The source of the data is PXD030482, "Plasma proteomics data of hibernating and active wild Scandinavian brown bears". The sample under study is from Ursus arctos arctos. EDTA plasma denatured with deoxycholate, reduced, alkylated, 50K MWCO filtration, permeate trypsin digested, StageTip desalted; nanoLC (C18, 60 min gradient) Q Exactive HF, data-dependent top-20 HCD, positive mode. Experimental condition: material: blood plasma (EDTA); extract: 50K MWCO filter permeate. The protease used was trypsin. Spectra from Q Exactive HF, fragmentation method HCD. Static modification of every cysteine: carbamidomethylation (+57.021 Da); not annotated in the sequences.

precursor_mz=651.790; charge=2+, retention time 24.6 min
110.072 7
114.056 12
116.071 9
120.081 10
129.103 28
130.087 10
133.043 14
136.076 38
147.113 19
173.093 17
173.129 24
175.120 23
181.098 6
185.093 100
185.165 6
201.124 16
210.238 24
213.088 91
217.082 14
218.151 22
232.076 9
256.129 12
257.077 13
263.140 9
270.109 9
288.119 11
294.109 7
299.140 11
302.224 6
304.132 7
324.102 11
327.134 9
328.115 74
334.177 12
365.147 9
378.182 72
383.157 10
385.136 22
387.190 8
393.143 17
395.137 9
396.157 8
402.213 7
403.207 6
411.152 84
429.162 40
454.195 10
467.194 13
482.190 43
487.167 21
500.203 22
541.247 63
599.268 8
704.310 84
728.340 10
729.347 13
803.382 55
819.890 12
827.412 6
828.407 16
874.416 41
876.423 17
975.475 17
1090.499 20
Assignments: 129.103 y1-H2O+ | 130.087 y1-NH3+ | 133.043 imm C(cam) | 136.076 imm Y | 147.113 y1+ | 173.093 internal-TA | 185.093 a2+ | 201.124 y2-NH3+ | 213.088 b2+ | 217.082 internal-DT | 218.151 y2+ | 232.076 internal-CA | 263.140 internal-VY | 270.109 internal-DTA-H2O | 288.119 internal-DTA | 299.140 internal-YY-CO | 324.102 internal-YC | 327.134 internal-YY | 328.115 b3+ | 334.177 internal-AVY | 378.182 y3+ | 387.190 internal-DTAV | 395.137 internal-YCA | 411.152 b4-H2O+ | 429.162 b4+ | 482.190 b5-H2O+ | 487.167 internal-YYC | 500.203 b5+ | 541.247 y4+ | 599.268 b6+ | 704.310 y5+ | 803.382 y6+ | 874.416 y7+ | 1090.499 y9+
Suggested sequence: [+26.0157]-ADDTAVYYCAK 90%
PTMs: an acetaldehyde adduct on the N-terminus | Calculated mass: 1301.5598 Da | Intensity explained: 75% | Backbone bonds with an ion: 9 of 10 | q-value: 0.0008